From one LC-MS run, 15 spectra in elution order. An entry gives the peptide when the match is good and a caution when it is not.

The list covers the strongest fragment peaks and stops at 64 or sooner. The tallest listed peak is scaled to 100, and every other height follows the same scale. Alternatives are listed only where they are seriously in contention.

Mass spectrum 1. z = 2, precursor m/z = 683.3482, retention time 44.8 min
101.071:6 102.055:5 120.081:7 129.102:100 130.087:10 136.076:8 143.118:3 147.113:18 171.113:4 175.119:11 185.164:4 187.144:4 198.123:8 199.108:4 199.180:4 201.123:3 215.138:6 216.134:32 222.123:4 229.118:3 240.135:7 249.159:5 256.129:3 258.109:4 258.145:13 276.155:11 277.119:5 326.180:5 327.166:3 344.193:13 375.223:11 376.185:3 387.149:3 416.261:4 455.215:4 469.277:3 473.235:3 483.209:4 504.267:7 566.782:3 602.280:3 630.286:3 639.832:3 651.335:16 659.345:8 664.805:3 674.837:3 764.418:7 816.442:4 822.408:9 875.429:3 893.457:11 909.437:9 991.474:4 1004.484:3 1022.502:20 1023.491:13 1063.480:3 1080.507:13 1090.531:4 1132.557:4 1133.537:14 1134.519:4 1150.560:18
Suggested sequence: no confident match

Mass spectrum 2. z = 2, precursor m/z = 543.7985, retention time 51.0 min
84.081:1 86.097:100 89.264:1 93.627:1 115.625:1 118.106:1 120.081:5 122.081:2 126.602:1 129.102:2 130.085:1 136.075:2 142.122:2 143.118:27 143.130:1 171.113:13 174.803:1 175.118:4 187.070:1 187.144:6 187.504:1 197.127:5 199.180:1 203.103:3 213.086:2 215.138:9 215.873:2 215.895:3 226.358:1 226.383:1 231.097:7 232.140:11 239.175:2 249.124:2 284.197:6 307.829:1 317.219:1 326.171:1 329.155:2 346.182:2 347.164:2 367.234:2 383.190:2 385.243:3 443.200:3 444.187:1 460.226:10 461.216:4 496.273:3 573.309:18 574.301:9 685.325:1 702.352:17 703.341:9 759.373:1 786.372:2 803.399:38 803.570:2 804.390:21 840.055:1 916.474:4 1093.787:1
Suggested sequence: GLLTEINNGR (0.75)
Annotated peaks:
ion	m/z
L/I immonium	86.10
a_2	143.12
b_2	171.11
y_1	175.12
int LT-CO	187.14
int LT-H2O	197.13
int TE-CO	203.10
int TE-H2O	213.09
int LT	215.14
int TE	231.10
y_2	232.14
b_3	284.20
y_3-NH3	329.16
y_3	346.18
b_4-H2O	367.23
b_4	385.24
y_4-NH3	443.20
y_4	460.23
b_5-H2O	496.27
y_5	573.31
y_6-NH3	685.33
y_6	702.35
y_7-NH3	786.37
y_7	803.40
y_8	916.47

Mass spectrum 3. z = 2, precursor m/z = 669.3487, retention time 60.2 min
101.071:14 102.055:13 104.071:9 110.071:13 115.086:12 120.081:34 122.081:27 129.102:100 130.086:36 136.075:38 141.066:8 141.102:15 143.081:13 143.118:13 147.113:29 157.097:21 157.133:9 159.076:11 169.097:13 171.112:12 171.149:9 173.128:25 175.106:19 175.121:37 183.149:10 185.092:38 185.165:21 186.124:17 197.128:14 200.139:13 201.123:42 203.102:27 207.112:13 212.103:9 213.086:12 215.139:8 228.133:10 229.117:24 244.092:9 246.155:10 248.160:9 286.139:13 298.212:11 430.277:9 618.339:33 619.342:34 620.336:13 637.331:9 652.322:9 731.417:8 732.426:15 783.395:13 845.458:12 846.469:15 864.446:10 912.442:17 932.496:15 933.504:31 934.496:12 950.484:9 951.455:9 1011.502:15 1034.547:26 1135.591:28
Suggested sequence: TTTTSNLGMALAR as its M+1 isotope (0.99)
Theoretical neutral mass: 1335.6816 Da
Residues the ladder does not order: G8-M9, A10-L11
Annotated peaks:
ion	m/z
a_2	175.11
y_1	175.12
b_2-H2O	185.09
b_2	203.10
y_2	246.16
b_3-H2O	286.14
y_4	430.28
y_6	618.34
y_6+i	619.34
y_7	731.42
y_7+i	732.43
y_8	845.46
y_9	932.50
y_9+i	933.50

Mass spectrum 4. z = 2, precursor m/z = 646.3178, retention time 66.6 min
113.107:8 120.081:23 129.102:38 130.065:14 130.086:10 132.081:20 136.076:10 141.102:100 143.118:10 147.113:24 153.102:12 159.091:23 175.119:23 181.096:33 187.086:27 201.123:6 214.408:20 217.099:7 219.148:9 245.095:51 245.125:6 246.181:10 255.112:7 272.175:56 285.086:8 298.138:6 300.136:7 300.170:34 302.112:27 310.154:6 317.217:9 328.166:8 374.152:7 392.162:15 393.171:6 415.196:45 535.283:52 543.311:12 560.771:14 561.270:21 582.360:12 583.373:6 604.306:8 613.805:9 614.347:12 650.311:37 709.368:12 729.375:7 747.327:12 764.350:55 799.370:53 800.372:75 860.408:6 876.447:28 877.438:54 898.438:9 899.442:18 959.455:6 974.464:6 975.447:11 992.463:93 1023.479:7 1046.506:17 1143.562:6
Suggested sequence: LWDLNN[Deamidated]GTTTR (0.99)
Theoretical neutral mass: 1290.6204 Da
Residues the ladder does not order: L1-W2, G7-T10
Annotated peaks:
ion	m/z
W immonium	159.09
y_1	175.12
a_2	272.18
b_2	300.17
b_3	415.20
y_5	535.28
y_6	650.31
y_7-NH3	747.33
y_7	764.35
y_8-NH3	860.41
y_8	877.44
y_9-NH3	975.45
y_9	992.46

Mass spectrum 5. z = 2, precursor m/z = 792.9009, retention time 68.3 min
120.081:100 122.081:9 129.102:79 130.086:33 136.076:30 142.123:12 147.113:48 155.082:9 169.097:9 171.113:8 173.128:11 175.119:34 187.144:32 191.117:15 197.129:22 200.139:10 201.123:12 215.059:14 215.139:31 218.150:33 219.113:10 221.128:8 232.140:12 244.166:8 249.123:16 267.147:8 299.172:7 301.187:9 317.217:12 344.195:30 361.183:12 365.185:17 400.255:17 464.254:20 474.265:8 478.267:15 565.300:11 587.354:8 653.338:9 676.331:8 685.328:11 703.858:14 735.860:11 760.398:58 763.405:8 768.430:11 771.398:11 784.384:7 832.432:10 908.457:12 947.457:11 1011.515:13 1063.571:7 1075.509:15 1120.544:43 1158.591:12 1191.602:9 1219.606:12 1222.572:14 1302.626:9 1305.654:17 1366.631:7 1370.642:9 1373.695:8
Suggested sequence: ITFFQDRPDVM[Oxidation]AK as its M+1 isotope (0.99)
Theoretical neutral mass: 1582.7814 Da
Residues the ladder does not order: P8-D9
Annotated peaks:
ion	m/z
F immonium	120.08
y_1-H2O	129.10
y_1-NH3	130.09
y_1	147.11
a_2	187.14
b_2-H2O	197.13
y_2-H2O	200.14
y_2-NH3	201.12
b_2	215.14
y_2	218.15
int TF-CO	221.13
int TF	249.12
y_3-CH4SO	301.19
b_3-H2O	344.20
y_3	365.19
y_4-CH4SO	400.26
y_4	464.25
y_6	676.33
y_11²⁺	685.33
y_12-CH4SO²⁺	703.86
y_12²⁺	735.86
p-CH4SO²⁺	760.40
y_7-CH4SO	768.43
y_7	832.43
b_7	908.46
y_8	947.46
y_9-CH4SO	1011.52
y_9	1075.51
b_9	1120.54
y_10-CH4SO	1158.59
b_10	1219.61
y_10	1222.57
y_11-CH4SO	1305.65
b_11	1366.63

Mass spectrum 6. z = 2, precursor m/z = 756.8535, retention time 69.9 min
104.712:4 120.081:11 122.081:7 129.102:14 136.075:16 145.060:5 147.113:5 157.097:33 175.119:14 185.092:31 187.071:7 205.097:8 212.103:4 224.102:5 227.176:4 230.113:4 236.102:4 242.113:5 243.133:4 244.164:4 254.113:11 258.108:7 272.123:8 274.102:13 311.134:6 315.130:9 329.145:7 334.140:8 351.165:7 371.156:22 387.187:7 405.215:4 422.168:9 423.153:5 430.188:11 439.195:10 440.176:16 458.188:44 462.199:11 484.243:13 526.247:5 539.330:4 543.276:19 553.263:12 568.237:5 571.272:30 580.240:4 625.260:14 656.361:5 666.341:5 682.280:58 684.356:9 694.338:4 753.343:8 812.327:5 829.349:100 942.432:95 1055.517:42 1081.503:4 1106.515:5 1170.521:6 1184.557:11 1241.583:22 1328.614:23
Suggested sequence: SPSGEIIFGGETM[Dioxidation]R (0.85)
Theoretical neutral mass: 1511.6926 Da
Residues the ladder does not order: S1-P2, T12-M13
Annotated peaks:
ion	m/z
F immonium	120.08
int SG	145.06
a_2	157.10
y_1	175.12
b_2	185.09
int GE	187.07
int FG	205.10
int PSG-H2O	224.10
int II	227.18
int PSG	242.11
int EI	243.13
b_3-H2O	254.11
b_3	272.12
int SGE	274.10
b_4-H2O	311.13
b_4	329.15
int PSGE	371.16
int SGEI	387.19
y_3-NH3	422.17
y_3	439.20
b_5-H2O	440.18
b_5	458.19
int PSGEI	484.24
a_6	543.28
b_6-H2O	553.26
y_4	568.24
b_6	571.27
y_5	625.26
a_7	656.36
b_7-H2O	666.34
y_6	682.28
b_7	684.36
y_7-NH3	812.33
y_7	829.35
y_8	942.43
y_9	1055.52
y_10	1184.56
y_11	1241.58
y_12	1328.61

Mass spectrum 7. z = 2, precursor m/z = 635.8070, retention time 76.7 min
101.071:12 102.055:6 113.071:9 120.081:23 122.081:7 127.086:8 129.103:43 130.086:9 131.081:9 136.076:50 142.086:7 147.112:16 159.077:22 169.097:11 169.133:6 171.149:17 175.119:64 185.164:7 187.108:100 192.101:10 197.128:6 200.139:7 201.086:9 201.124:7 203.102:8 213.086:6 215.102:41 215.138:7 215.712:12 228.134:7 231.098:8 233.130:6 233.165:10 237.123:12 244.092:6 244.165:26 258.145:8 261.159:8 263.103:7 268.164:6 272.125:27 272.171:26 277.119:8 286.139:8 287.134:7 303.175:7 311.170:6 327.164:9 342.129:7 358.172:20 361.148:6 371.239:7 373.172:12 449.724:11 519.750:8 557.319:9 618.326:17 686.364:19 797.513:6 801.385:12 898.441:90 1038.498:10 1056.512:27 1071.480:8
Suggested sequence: no reliable match

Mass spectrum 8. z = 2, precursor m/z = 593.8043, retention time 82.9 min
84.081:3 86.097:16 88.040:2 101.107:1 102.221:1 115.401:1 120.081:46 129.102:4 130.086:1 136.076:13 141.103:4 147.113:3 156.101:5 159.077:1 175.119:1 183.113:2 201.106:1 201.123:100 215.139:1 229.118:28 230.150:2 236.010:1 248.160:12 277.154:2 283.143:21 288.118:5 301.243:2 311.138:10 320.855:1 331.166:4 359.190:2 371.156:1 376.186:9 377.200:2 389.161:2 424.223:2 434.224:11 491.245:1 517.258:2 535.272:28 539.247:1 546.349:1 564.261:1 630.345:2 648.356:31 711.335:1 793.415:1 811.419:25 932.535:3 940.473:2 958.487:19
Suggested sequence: none found

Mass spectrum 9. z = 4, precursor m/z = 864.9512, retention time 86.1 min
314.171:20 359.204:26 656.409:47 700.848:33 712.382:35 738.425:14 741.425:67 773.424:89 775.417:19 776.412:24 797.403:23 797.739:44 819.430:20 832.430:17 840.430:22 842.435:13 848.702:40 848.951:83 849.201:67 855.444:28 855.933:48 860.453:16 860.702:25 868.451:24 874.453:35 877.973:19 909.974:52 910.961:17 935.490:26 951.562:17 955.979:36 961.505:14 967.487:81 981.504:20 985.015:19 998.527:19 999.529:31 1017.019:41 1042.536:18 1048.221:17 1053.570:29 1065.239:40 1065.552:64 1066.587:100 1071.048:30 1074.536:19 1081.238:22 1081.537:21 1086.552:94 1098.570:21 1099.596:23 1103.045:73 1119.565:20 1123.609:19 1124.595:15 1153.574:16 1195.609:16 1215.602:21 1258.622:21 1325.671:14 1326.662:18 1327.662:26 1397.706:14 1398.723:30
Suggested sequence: VVDSLARPIDGKGDVDASDSRLVESM[Oxidation]APGIITR as its M+1 isotope (0.98)
Theoretical neutral mass: 3454.7726 Da
Residues the ladder does not order: S4-L5, A6-R7, P8-I9, S18-D19, S20-E24, S25-A27, P28-R33
Annotated peaks:
ion	m/z
b_3	314.17
y_6	656.41
b_14²⁺	712.38
b_7	741.43
y_14²⁺	773.42
y_23³⁺	797.40
y_23³⁺+i	797.74
b_16²⁺	819.43
b_24³⁺	832.43
p-CH4SO⁴⁺	848.70
p-CH4SO⁴⁺+i	848.95
p-CH4SO⁴⁺+2i	849.20
y_16²⁺	874.45
y_17-CH4SO²⁺	877.97
y_17²⁺	909.97
y_18-CH4SO²⁺	935.49
b_9	951.56
b_19²⁺	955.98
y_9	961.51
y_18²⁺	967.49
y_28³⁺	981.50
y_19-CH4SO²⁺	985.02
y_19²⁺	1017.02
y_20-CH4SO²⁺	1042.54
b_10	1066.59
y_21-CH4SO²⁺	1071.05
y_20²⁺	1074.54
y_31³⁺	1086.55
y_21²⁺	1103.05
y_32³⁺	1119.57
b_11	1123.61
y_23²⁺	1195.61

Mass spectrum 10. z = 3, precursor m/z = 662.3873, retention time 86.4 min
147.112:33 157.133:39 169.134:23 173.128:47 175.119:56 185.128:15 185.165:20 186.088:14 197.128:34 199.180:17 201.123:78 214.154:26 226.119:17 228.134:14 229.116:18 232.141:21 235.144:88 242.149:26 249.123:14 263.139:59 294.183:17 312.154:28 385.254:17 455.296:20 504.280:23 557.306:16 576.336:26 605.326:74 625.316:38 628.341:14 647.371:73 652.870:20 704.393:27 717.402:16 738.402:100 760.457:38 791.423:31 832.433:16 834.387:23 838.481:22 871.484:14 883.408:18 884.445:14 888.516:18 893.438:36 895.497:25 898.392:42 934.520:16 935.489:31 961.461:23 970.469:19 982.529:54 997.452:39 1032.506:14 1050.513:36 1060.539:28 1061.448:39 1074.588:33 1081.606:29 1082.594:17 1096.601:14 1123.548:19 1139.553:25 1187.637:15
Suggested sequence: KNIVKDVLGEQIATNTLK as its M+1 isotope (0.90)
Theoretical neutral mass: 1983.1364 Da
Residues the ladder does not order: K1-V4, K5-L8, G9-E10, T14-L17
Annotated peaks:
ion	m/z
y_1	147.11
b_2-NH3	226.12
b_4	455.30
y_5	576.34
y_6	647.37
y_7	760.46
y_8-NH3	871.48
y_8	888.52
y_10	1074.59

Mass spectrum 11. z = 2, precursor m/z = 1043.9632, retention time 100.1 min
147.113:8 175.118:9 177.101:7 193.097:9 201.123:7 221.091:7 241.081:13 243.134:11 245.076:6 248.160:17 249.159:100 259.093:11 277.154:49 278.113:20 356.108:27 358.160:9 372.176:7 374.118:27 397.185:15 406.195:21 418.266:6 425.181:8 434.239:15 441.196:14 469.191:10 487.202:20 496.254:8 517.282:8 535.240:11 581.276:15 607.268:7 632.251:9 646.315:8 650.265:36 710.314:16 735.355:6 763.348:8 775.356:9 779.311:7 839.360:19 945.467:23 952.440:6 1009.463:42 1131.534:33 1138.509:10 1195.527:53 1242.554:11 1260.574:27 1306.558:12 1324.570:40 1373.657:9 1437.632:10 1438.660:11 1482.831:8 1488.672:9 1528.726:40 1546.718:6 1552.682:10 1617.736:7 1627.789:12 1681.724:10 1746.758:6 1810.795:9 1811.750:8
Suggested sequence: not identified

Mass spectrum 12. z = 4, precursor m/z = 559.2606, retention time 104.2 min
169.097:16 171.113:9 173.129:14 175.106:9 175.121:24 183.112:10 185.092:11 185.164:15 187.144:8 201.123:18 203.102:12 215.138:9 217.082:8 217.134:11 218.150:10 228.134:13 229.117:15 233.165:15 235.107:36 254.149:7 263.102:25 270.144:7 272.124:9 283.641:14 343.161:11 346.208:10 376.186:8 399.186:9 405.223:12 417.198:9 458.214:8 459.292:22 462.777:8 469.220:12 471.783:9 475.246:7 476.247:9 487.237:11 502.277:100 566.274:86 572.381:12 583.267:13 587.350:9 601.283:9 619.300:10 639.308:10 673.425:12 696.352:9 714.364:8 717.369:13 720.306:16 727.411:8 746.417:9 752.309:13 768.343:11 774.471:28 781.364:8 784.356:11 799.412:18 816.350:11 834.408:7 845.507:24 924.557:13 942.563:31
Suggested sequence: GGLDFLKDDENINSQPFM[Oxidation]R + a sodium ion in place of a proton (+21.982 Da) (site open) (0.40)
Annotated peaks:
ion	m/z
y_1	175.12
b_3	228.13
y_4²⁺	283.64
b_4	343.16
y_3-CH4SO	405.22
y_3	469.22
y_4-CH4SO	502.28
y_4	566.27
y_6-CH4SO	717.37
y_12-CH4SO²⁺	720.31
y_12²⁺	752.31
y_6	781.36
y_13-CH4SO²⁺	784.36
y_13²⁺	816.35

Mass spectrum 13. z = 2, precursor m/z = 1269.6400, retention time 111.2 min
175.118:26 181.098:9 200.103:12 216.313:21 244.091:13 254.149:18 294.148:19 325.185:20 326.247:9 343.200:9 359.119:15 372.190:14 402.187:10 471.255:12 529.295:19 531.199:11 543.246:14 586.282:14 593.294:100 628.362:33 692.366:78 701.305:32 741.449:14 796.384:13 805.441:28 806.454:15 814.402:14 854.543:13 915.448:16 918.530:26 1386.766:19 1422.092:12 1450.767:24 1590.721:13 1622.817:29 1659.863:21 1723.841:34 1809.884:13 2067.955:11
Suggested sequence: VATAQDDITGDGTTSSVLIVGELM[Oxidation]K as its M+1 isotope (0.99)
Theoretical neutral mass: 2536.2578 Da
Residues the ladder does not order: V1-A4, G10-D11, G12-V17, G21-L23, M24-K25
Annotated peaks:
ion	m/z
int AQ	200.10
int QD	244.09
b_3-H2O	254.15
y_2	294.15
b_4-H2O	325.19
b_4	343.20
int QDD	359.12
int ATAQ	372.19
b_5	471.26
y_5-CH4SO	529.30
b_6	586.28
y_5	593.29
y_6-CH4SO	628.36
y_6	692.37
b_7	701.31
y_7-CH4SO	741.45
b_8-H2O	796.38
y_7	805.44
b_8	814.40
b_9	915.45
y_8	918.53
y_14	1450.77
y_16	1622.82

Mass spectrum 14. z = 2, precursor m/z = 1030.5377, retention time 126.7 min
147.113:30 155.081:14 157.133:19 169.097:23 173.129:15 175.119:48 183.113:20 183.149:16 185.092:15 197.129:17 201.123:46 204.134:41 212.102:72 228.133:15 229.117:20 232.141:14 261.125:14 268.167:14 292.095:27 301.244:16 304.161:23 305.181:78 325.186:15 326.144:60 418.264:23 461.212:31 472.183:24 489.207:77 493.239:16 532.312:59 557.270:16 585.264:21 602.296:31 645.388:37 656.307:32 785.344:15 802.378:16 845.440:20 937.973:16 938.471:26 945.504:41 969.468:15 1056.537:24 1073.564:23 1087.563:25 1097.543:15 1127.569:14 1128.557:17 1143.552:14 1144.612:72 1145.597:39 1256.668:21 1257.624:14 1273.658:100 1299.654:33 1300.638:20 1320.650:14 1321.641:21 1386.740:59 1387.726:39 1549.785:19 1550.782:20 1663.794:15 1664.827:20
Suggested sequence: LAPNNYIEAQNWLNITGK as its M+1 isotope (0.99)
Theoretical neutral mass: 2058.0534 Da
Residues the ladder does not order: L1-A2, P3-N5, N11-W12
Annotated peaks:
ion	m/z
y_1	147.11
a_2	157.13
int AP	169.10
y_2	204.13
int PN	212.10
int LN	228.13
y_3	305.18
int PNN	326.14
y_4	418.26
int PNNY	489.21
b_5-NH3	493.24
y_5	532.31
int PNNYI	602.30
y_6	645.39
b_6-NH3	656.31
y_16²⁺	937.97
y_16²⁺+i	938.47
y_8	945.50
b_9-NH3	969.47
y_9-NH3	1056.54
y_9	1073.56
b_10-NH3	1097.54
y_10-NH3	1127.57
y_10	1144.61
y_11	1273.66
y_12	1386.74
y_13	1549.79
y_13+i	1550.78

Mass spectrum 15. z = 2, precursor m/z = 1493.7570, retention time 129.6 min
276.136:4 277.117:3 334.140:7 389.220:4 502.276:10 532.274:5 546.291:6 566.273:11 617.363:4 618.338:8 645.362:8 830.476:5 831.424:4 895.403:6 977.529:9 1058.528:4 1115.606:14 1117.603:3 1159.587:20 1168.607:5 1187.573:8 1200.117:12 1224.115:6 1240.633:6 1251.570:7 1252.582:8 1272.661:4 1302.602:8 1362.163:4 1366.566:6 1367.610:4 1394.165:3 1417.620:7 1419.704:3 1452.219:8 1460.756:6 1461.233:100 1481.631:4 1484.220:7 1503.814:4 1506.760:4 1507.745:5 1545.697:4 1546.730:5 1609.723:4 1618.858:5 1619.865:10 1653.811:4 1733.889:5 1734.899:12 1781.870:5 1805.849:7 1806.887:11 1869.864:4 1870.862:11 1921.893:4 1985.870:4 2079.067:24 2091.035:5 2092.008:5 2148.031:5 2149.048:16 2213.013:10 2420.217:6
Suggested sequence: VVFEGLKGGLDFLKDDENINSQPFM[Oxidation]R as its M+2 isotope (0.80); VVFEGLKGGLDFLKDDENINSQP[Oxidation]FMR as its M+2 isotope (0.05)
Annotated peaks, taking the likeliest candidate:
ion	m/z
y_4-CH4SO	502.28
b_5	532.27
y_4	566.27
a_6	617.36
b_6	645.36
b_8	830.48
y_7	895.40
y_9-CH4SO	1058.53
b_11	1115.61
y_10-CH4SO	1187.57
y_10	1251.57
y_10+i	1252.58
y_11-CH4SO	1302.60
y_12-CH4SO	1417.62
y_12	1481.63
p-NH3²⁺	1484.22
y_13	1609.72
b_15	1618.86
b_15+i	1619.87
b_16	1733.89
b_16+i	1734.90
y_15	1869.86
y_15+i	1870.86
y_19-CH4SO	2148.03
y_19-CH4SO+i	2149.05

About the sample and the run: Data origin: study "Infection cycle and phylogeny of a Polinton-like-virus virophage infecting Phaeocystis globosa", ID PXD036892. The sample: method: Q Exactive HF. Protein cleavage by trypsin. The peptide ions were fragmented by HCD.